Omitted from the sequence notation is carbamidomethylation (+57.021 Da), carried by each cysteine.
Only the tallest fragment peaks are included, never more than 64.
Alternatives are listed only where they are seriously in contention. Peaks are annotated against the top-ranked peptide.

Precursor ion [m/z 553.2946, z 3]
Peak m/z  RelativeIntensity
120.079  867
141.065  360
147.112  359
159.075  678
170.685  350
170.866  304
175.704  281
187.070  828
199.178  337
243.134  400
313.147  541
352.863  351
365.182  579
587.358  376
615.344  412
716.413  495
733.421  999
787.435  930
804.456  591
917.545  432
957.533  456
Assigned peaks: 147.112 y1, 365.182 y3, 733.421 y7, 804.456 y8, 917.545 y9, 615.344 y12++, 187.070 b2, 787.435 y8-NH3, 159.075 a2, 243.134 internal EL, 313.147 internal PSQ
Top hit: GELEPSQLAAALISMK [high, 90%]
Modified residues: none
Chemical formula: C72H124N18O24S
Mass error: -8.2 ppm
Intensity explained: 62%
Bond coverage: 7 of 15
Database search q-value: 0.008
Order not fixed by the main ion series: G1-E2, L3-E4, P5-Q7, A10-I13, S14-M15

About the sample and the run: The enzyme used for digestion was trypsin. These are HCD spectra acquired on Orbitrap Exploris 480.